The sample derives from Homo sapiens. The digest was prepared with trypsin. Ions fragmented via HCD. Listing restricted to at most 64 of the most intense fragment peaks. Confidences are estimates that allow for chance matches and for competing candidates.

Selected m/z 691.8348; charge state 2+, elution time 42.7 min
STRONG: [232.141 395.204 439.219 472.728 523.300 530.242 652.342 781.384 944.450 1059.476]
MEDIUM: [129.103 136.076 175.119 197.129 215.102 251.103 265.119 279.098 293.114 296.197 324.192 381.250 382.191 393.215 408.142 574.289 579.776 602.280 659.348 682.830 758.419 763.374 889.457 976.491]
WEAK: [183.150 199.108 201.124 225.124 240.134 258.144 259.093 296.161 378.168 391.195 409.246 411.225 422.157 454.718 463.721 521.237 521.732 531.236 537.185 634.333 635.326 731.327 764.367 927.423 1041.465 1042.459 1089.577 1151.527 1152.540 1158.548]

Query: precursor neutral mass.
1381.655 Da, found by subtracting 1.00728 from the m/z and multiplying the difference by 2.

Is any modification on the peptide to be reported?
Yes (cyclisation to pyroglutamate on the N-terminus).

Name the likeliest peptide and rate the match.
(pyro)-QLVDYEEKYGR [99%]

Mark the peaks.
imm Y at 136.08; y(1) at 175.12; a(2) at 197.13; VD internal at 215.10; b(2) at 225.12; y(2) at 232.14; EK-H2O internal at 240.13; DY-CO internal at 251.10; EK internal at 258.14; EE internal at 259.09; YE-CO internal at 265.12; DY internal at 279.10; YE internal at 293.11; a(3) at 296.20; b(3) at 324.19; VDY internal at 378.17; y(6)-H2O++ at 382.19; y(6)++ at 391.20; y(3) at 395.20; DYE internal at 408.14; a(4) at 411.23; YEE internal at 422.16; b(4) at 439.22; y(7)-H2O++ at 463.72; y(7)++ at 472.73; y(8)-H2O++ at 521.24; y(8)-NH3++ at 521.73; y(4) at 523.30; y(8)++ at 530.24; DYEE internal at 537.19; a(5) at 574.29; y(9)++ at 579.78; b(5) at 602.28; y(5)-H2O at 634.33; y(5) at 652.34; precursor-H2O++ at 682.83; b(6) at 731.33; y(6)-H2O at 763.37; y(6) at 781.38; y(7)-NH3 at 927.42; y(7) at 944.45; y(8)-H2O at 1041.47; y(8)-NH3 at 1042.46; y(8) at 1059.48; b(9) at 1151.53; b(9) isotope at 1152.54; y(9) at 1158.55